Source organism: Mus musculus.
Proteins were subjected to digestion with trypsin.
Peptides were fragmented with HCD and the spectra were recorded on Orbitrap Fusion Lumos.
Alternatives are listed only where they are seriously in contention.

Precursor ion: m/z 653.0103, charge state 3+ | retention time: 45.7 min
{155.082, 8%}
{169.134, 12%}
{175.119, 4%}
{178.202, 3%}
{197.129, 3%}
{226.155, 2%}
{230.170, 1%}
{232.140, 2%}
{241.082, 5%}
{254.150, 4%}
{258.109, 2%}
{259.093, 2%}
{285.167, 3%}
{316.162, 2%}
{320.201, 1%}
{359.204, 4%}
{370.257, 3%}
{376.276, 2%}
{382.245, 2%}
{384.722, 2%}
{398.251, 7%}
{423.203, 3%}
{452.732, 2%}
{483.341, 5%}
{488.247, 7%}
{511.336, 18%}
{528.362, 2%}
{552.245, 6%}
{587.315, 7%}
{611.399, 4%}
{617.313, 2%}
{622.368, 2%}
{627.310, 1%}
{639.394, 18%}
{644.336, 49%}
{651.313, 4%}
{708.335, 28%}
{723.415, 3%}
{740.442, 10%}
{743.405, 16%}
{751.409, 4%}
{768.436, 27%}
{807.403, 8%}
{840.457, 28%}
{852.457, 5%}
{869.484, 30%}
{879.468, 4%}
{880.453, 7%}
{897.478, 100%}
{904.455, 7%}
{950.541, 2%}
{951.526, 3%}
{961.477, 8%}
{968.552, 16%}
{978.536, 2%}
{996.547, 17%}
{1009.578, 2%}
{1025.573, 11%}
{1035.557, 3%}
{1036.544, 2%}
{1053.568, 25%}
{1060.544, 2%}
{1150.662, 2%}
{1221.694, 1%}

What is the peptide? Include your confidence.
#1 RQLLQEEVGPVGVETM(ox)R [secure]

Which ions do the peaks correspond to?
b7: 897.478
y6-CH4SO: 644.336
a7: 869.484
y8-CH4SO: 840.457
y6: 708.335
b6: 768.436
b9: 1053.568
b4: 511.336
b5: 639.394
b8: 996.547
y7-CH4SO: 743.405
a8: 968.552
internal PV-CO: 169.134
a9: 1025.573
a6: 740.442
y7: 807.403
internal GP: 155.082
y9: 961.477
b3: 398.251
y4-CH4SO: 488.247
b7-NH3: 880.453
y8: 904.455
y5-CH4SO: 587.315
y4: 552.245
a4: 483.341
internal EE-H2O: 241.082
y3-CH4SO: 359.204
a5: 611.399
b7-H2O: 879.468
b6-NH3: 751.409
y5: 651.313
internal VGP: 254.150
y1: 175.119
y3: 423.203
internal PV: 197.129
a3: 370.257
b9-H2O: 1035.557
b2: 285.167
y8²⁺: 452.732
b9-NH3: 1036.544
internal EE: 259.093
b5-NH3: 622.368
b6²⁺: 384.722
internal QE: 258.109
y10: 1060.544
b8-H2O: 978.536
b5²⁺: 320.201